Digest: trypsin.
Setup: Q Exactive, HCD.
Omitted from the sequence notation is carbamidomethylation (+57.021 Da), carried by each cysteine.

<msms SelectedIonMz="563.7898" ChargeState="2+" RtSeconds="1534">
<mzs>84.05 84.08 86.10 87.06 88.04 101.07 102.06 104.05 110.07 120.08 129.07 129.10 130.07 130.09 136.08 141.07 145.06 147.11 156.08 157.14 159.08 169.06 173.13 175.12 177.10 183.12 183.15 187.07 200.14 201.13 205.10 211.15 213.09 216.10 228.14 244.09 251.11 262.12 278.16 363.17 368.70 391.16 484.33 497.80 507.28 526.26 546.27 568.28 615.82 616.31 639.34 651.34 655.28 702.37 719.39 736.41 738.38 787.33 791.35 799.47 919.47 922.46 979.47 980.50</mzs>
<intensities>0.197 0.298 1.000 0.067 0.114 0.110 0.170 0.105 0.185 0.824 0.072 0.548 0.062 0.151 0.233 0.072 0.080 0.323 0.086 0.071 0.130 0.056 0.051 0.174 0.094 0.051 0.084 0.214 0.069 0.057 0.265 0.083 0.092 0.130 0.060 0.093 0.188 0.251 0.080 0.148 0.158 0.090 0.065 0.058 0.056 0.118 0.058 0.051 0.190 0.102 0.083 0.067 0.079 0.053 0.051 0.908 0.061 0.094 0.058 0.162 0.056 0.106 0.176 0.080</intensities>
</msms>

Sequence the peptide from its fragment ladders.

Precursor neutral mass is 1125.565 Da (m/z 563.7898, charge state 2+).

y series read C-terminus first; origin at water plus a proton (19.018):
y1 175.12: +156.10 = R
y? 526.26: +351.14 = a stretch of undetermined residues
y? 639.34: +113.08 = L/I
y? 736.41: +97.07 = P
y? 922.46: +186.05 = a gap that fits A + D, or E + G (order open)
y? 979.47: +57.01 = G
Intact peptide (MH+) less the final y ion: 147.10 = F

Start at 1.007 (a proton) and follow the b series from the N-terminus:
b2 205.10: +204.09 = a gap that fits F + G (order open)
b3 262.12: +57.02 = G
b4 391.16: +129.04 = E

Reading, N- to C-terminus: FGGEPL[gap 351.14]R (unresolved stretches are given as masses). I and L are not distinguished.

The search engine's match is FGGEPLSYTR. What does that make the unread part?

SYT accounts for the 351.14 gap (calc. 351.143).
Peptide mass: 1125.545 Da (calculated).

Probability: 99%
Marked peaks: 86.10 Imm-L/I; 736.41 y6; 120.08 Imm-F; 205.10 b2; 262.12 b3; 136.08 Imm-Y; 187.07 GE internal; 84.05 Imm-E-H2O; 251.11 SY internal; 979.47 y9; 175.12 y1; 102.06 Imm-E; 368.70 y6++; 159.08 GE-CO internal; 526.26 y4; 922.46 y8; 177.10 a2; 244.09 GGE internal; 391.16 b4; 183.15 PL-CO internal; 211.15 PL internal; 639.34 y5; 201.13 LS internal; 169.06 GE-H2O internal; 719.39 y6-NH3; 173.13 LS-CO internal